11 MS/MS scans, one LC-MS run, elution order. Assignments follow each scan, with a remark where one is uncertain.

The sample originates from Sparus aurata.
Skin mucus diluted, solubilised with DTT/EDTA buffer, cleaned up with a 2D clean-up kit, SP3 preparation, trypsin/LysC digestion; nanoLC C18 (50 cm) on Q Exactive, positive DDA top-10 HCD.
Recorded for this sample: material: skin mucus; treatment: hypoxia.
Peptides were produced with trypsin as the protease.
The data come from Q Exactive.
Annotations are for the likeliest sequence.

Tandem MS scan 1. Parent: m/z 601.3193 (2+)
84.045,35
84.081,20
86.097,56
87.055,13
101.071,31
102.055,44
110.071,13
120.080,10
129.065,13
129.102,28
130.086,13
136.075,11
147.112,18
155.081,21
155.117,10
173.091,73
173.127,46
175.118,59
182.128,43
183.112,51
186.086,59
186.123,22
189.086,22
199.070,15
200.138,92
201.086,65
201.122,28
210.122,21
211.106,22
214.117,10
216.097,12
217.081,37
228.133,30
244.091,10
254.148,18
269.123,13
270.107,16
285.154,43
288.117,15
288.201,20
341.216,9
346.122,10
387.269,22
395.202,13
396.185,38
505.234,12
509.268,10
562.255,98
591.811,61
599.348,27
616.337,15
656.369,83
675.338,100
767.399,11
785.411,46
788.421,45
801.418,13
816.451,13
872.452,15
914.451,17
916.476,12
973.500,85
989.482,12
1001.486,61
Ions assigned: 175.118 -> y1 +R, 505.234 -> y4 +SNE, 562.255 -> y5 +G, 675.338 -> y6 +L, 788.421 -> y7 +I, 916.476 -> y8 +Q, 973.500 -> y9 +G, 228.133 -> b2 +QV, 285.154 -> b3 +G, 210.122 -> b2-H2O, 211.106 -> b2-NH3, 395.202 -> b4-H2O, 396.185 -> b4-NH3, 509.268 -> b5-NH3, 101.071 -> a1, 200.138 -> a2, 591.811 -> p-H2O(2+), 186.086 -> int GQ, 216.097 -> int NE-CO, 244.091 -> int NE, 84.045 -> immonium E-H2O, 86.097 -> immonium L/I, 87.055 -> immonium N, 102.055 -> immonium E
Top candidate: QVGQILGSNER at M+1, probability 0.99
PTMs: none
Elemental formula: C49H85N17O18
Bonds covered: 7 of 10
From protein: Carbamoyl-phosphate synthase [ammonia], mitochondrial (CPS1, A0A671W8B0)
Order not shown by the fragments: Q1-V2, S8-E10

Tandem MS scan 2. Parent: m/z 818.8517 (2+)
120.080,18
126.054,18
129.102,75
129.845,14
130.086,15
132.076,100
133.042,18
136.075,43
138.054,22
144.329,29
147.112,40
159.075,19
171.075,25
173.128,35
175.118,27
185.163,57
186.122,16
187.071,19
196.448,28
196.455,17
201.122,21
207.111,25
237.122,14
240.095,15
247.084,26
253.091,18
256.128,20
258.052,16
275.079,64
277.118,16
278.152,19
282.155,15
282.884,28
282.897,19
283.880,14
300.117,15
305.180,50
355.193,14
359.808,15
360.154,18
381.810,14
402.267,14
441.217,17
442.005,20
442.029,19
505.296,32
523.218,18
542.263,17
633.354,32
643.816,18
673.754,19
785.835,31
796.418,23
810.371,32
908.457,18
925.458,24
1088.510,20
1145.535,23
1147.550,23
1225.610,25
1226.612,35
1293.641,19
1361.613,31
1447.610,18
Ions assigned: 147.112 -> y1 +K, 305.180 -> y3 +TG, 505.296 -> y5 +TV, 633.354 -> y6 +Q, 796.418 -> y7 +Y, 925.458 -> y8 +E, 1088.510 -> y9 +Y, 1145.535 -> y10 +G, 1361.613 -> y12 +SE, 275.079 -> b2 +NC(+57.02), 129.102 -> y1-H2O, 130.086 -> y1-NH3, 186.122 -> y2-H2O, 258.052 -> b2-NH3, 247.084 -> a2, 133.042 -> immonium C(cam), 136.075 -> immonium Y
Top candidate: NC(+57.02)SEGYEYQTVTGK at M+1, probability 0.99
PTMs: carbamidomethylation on C2
Elemental formula: C68H102N18O27S
Bonds covered: 9 of 13
Order not shown by the fragments: N1-C2, S3-E4, T10-V11, T12-G13

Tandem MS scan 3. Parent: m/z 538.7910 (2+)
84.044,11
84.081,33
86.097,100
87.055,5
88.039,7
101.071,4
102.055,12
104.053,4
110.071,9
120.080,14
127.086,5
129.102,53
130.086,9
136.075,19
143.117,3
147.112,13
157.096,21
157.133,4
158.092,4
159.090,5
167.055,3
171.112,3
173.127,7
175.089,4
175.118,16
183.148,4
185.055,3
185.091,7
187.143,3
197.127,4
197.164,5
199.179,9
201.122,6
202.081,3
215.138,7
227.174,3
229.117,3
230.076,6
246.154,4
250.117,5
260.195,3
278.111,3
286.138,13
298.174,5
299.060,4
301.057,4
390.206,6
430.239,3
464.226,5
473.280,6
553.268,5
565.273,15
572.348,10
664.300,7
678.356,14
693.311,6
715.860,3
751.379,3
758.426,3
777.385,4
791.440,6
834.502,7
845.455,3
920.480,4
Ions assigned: 175.118 -> y1 +R, 464.226 -> y4 +AMS, 565.273 -> y5 +T, 678.356 -> y6 +L, 791.440 -> y7 +I, 920.480 -> y8 +E, 157.096 -> b2 +GV, 286.138 -> b3 +E, 158.092 -> y1-NH3, 129.102 -> a2, 187.143 -> int LT-CO, 197.127 -> int LT-H2O, 199.179 -> int IL-CO, 201.122 -> int VE-CO, 215.138 -> int LT, 227.174 -> int IL, 229.117 -> int VE, 84.044 -> immonium E-H2O, 86.097 -> immonium L/I, 102.055 -> immonium E, 104.053 -> immonium M
Top candidate: GVEILTAMSR, probability 0.99
PTMs: none
Elemental formula: C45H81N13O15S
Precursor mass error: -2.0 ppm
Bonds covered: 6 of 9
From protein: T-complex protein 1 subunit delta (CCT4, A0A671TEU4)
Order not shown by the fragments: G1-V2, A7-S9

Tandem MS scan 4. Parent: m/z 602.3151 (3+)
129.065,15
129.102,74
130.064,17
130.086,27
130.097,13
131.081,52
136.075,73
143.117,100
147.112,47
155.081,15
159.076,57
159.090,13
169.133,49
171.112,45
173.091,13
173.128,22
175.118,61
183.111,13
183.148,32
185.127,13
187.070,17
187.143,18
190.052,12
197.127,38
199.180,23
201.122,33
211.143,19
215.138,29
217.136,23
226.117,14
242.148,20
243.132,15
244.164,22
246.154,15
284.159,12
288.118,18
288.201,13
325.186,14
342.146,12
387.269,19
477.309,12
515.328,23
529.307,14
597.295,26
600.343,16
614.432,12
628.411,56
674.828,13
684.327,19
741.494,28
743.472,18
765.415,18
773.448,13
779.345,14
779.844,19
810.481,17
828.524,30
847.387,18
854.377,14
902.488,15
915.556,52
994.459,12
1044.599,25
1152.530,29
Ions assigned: 147.112 -> y1 +K, 597.295 -> y5, 684.327 -> y6 +S, 847.387 -> y7 +Y, 994.459 -> y8 +F, 1152.530 -> y10 +SA, 674.828 -> y12(2+) +PV, 171.112 -> b2 +GL, 242.148 -> b3 +A, 129.102 -> y1-H2O, 130.086 -> y1-NH3, 325.186 -> b4-H2O, 143.117 -> a2, 284.159 -> int PVS, 136.075 -> immonium Y
Top candidate: GLATIPVSAFYSPEHSK at M+1, probability 0.99
PTMs: none
Elemental formula: C83H126N20O25
Bonds covered: 9 of 16
From protein: Kynurenine--oxoglutarate transaminase 3 (KYAT1, A0A671W3U3)
Order not shown by the fragments: G1-L2, T4-I5, P6-V7, S8-A9, P13-S16

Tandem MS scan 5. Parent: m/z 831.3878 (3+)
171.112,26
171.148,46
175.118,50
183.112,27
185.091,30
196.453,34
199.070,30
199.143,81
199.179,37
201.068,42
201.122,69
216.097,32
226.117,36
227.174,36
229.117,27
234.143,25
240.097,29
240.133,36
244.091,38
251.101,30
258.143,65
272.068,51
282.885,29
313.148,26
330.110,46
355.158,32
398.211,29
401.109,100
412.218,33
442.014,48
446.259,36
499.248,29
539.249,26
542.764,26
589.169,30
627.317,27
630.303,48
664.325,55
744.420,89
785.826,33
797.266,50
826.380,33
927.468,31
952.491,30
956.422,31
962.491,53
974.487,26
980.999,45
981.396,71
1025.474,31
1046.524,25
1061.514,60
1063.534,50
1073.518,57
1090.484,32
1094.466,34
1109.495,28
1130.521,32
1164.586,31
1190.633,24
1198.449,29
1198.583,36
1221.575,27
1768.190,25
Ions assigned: 446.259 -> y4, 956.422 -> y8, 542.764 -> y9(2+) +K, 952.491 -> y17(2+), 980.999 -> y18(2+) +G, 1046.524 -> y19(2+) +M, 272.068 -> b2 +C(+57.02)Q(-17.03), 401.109 -> b3 +E, 589.169 -> b5 +MG, 797.266 -> b7 +AH, 981.396 -> b9 +LA, 1094.466 -> b10 +I, 258.143 -> y2-H2O
Top candidate: C(+57.02)Q(-17.03)EMGAHLAILSNKEEHDAVEK, probability 0.75

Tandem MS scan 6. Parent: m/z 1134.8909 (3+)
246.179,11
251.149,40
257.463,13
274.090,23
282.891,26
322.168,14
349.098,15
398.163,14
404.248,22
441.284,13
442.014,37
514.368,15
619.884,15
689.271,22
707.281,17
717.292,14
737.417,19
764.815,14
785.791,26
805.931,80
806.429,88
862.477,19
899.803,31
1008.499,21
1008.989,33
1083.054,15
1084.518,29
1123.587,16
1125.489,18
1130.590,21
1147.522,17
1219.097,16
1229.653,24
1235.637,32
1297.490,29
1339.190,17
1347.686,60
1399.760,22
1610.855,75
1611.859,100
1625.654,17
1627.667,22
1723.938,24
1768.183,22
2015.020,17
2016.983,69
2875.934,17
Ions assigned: 246.179 -> y2 +VK, 404.248 -> y4 +TG, 737.417 -> y7 +YAV, 1130.590 -> y11, 1229.653 -> y12 +V, 1399.760 -> y14 +GL, 1610.855 -> y16 +PN, 805.931 -> y16(2+), 1723.938 -> y17 +L, 862.477 -> y17(2+), 1347.686 -> y27(2+), 707.281 -> b7, 689.271 -> b7-H2O, 349.098 -> int MGC(+57.02), 398.163 -> int PQGD, 806.429 -> y16(2+) 13C, 1611.859 -> y16 13C
Top candidate: SLMGC(+57.02)GTPQGDTSANTVLPNGLVQGHAYAVTGVK at M+2, probability 0.85
PTMs: carbamidomethylation on C5
Elemental formula: C144H234N42O49S2
Bonds covered: 9 of 33
From protein: Zgc:136872 (LOC115565930, A0A671WMB8)
Order not shown by the fragments: S1-T7, P8-V17, P19-N20, G21-L22, Q24-A27, Y28-V30, T31-G32, V33-K34

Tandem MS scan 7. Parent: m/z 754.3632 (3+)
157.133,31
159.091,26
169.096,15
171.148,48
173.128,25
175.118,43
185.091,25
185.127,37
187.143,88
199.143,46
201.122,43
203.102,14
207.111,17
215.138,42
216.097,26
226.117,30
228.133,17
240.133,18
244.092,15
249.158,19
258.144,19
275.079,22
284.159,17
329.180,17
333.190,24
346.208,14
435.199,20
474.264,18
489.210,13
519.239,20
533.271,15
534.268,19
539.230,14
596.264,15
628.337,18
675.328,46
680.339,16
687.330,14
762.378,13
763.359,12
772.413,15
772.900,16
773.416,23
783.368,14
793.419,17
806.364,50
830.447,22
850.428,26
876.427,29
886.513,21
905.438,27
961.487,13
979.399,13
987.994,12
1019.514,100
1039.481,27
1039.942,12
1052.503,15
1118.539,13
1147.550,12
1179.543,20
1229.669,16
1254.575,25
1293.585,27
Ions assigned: 175.118 -> y1 +R, 435.199 -> y3 +ME, 534.268 -> y4 +V, 762.378 -> y6 +DI, 876.427 -> y7 +N, 1039.481 -> y8 +Y, 1254.575 -> y10 +SQ, 203.102 -> b2 +TT, 783.368 -> y13-NH3(2+), 185.091 -> b2-H2O, 284.159 -> b3-H2O
Top candidate: TTVTM(+15.99)QSIQSQYNDIVMER at M+1, probability 0.90
PTMs: oxidation on M5
Elemental formula: C93H154N26O35S2
Bonds covered: 8 of 18
From protein: Desmoplakin b (LOC115591463, A0A671W225)
Order not shown by the fragments: V3-Q9, S10-Q11, D14-I15, M17-E18

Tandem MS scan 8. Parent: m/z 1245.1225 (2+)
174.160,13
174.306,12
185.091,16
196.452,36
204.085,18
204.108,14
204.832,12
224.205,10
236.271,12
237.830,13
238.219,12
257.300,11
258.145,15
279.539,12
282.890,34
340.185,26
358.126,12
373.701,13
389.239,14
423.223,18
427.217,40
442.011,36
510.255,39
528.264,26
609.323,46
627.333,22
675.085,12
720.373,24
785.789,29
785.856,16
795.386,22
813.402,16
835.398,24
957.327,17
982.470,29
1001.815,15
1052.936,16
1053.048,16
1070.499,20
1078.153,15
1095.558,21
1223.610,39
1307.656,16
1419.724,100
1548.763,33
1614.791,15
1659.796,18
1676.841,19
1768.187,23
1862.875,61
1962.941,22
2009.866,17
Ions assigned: 389.239 -> y3 +LEK, 720.373 -> y6 +TET, 835.398 -> y7 +D, 982.470 -> y8 +F, 1095.558 -> y9 +I, 1223.610 -> y11 +GA, 1419.724 -> y13 +PV, 1548.763 -> y14 +E, 1676.841 -> y15 +Q, 1862.875 -> y17 +GE, 185.091 -> b2 +SP, 427.217 -> b4 +IE, 528.264 -> b5 +T, 627.333 -> b6 +V, 813.402 -> b8 +GE, 1070.499 -> b10 +QE, 258.145 -> y2-H2O, 1659.796 -> y15-NH3, 510.255 -> b5-H2O, 609.323 -> b6-H2O, 795.386 -> b8-H2O, 340.185 -> int PIE
Top candidate: SPIETVGEQEPVGAIFDTETLEK, probability 0.99
PTMs: none
Elemental formula: C109H173N25O41
Precursor mass error: +3.4 ppm
Bonds covered: 13 of 22
From protein: Desmoplakin b (LOC115591463, A0A671W225)
Order not shown by the fragments: S1-P2, I3-E4, G7-E8, P11-V12, G13-A14, T18-T20, L21-K23

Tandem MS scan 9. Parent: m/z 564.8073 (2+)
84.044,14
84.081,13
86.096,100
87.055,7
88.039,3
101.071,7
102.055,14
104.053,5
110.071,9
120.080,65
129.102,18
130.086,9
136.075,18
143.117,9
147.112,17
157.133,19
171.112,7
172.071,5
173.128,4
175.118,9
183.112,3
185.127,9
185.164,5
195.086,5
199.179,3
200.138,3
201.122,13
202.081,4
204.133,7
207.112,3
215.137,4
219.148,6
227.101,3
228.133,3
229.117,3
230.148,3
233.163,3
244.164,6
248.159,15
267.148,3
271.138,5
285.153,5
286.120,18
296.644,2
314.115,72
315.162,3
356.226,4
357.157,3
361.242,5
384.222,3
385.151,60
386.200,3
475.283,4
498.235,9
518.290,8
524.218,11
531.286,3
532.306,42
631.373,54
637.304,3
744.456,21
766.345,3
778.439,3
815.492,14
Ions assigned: 147.112 -> y1 +K, 248.159 -> y2 +T, 361.242 -> y3 +L, 475.283 -> y4 +N, 532.306 -> y5 +G, 631.373 -> y6 +V, 744.456 -> y7 +L, 815.492 -> y8 +A, 314.115 -> b3 +C(+39.99)AV, 385.151 -> b4 +A, 498.235 -> b5 +L, 129.102 -> y1-H2O, 130.086 -> y1-NH3, 230.148 -> y2-H2O, 286.120 -> a3, 357.157 -> a4, 143.117 -> int AV-CO, 157.133 -> int AL-CO, 171.112 -> int AV, 172.071 -> int GN, 185.127 -> int AL, 200.138 -> int NL-CO, 215.137 -> int LT, 228.133 -> int NL, 271.138 -> int VGN, 285.153 -> int GNL, 384.222 -> int LVGN, 386.200 -> int GNLT, 84.081 -> immonium K-NH3, 86.096 -> immonium L/I, 87.055 -> immonium N
Top candidate: C(+39.99)AVALVGNLTK, probability 0.70

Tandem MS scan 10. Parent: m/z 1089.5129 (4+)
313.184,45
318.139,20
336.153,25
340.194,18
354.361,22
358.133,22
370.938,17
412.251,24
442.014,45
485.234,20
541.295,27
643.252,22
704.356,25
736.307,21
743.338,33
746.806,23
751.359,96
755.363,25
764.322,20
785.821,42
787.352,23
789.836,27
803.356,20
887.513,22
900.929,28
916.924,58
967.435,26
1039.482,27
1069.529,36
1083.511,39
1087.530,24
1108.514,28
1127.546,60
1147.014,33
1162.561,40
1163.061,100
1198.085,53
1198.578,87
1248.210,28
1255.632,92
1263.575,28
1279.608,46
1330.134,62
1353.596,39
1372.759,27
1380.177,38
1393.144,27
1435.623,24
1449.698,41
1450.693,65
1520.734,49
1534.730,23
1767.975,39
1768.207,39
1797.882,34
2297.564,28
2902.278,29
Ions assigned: 1087.530 -> y9, 1255.632 -> y11 +PA, 1449.698 -> y13 +GH, 1520.734 -> y14 +A, 1069.529 -> y19(2+), 1162.561 -> y21(2+) +AD, 1198.085 -> y22(2+) +A, 1279.608 -> y23(2+) +Y, 1330.134 -> y24(2+) +T, 1039.482 -> y38(4+), 313.184 -> b3 +QAL, 412.251 -> b4 +V, 541.295 -> b5 +E, 704.356 -> b6 +Y, 336.153 -> int TYA, 358.133 -> int DNQ, 1163.061 -> y21(2+) 13C, 1198.578 -> y22(2+) 13C, 1450.693 -> y13 13C
Top candidate: QALVEYEDMNGSSTAVTYAADNQVYIAGHPAFINYSTSQK at M+1, probability 0.65 / QALVEYEDMN(+0.98)GSSTAVTYAADNQVYIAGHPAFINYSTSQK, probability 0.20
From protein: Heterogeneous nuclear ribonucleoprotein L (HNRNPL, A0A671URG9)

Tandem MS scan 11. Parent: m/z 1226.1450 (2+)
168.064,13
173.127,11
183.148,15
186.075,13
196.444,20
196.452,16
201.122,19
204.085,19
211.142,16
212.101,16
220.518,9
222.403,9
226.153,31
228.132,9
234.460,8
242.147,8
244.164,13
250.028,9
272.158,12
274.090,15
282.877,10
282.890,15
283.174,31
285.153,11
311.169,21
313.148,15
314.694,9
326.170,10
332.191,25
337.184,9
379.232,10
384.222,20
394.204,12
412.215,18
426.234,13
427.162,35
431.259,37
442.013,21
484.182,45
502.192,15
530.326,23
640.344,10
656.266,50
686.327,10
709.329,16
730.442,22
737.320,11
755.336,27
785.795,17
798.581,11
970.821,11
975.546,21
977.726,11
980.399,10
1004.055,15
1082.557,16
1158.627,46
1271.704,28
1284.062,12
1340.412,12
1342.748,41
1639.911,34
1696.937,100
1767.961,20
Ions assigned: 332.191 -> y3 +NAK, 431.259 -> y4 +V, 530.326 -> y5 +V, 730.442 -> y7 +SL, 1158.627 -> y11, 1271.704 -> y12 +I, 1342.748 -> y13 +A, 1639.911 -> y16 +PTV, 1696.937 -> y17 +G, 975.546 -> y20(2+) +PGV, 1004.055 -> y21(2+) +G, 502.192 -> b5, 656.266 -> b7 +PG, 755.336 -> b8 +V, 201.122 -> y2-NH3, 427.162 -> b4-H2O, 484.182 -> b5-H2O, 737.320 -> b8-H2O, 212.101 -> int GPG, 242.147 -> int AIG, 272.158 -> int TVA, 285.153 -> int VNA, 311.169 -> int GPGV, 313.148 -> int TGPG, 384.222 -> int VVNA
Top candidate: C(+39.99)TVTGPGVGPTVAIGEELSLVVNAK, probability 0.70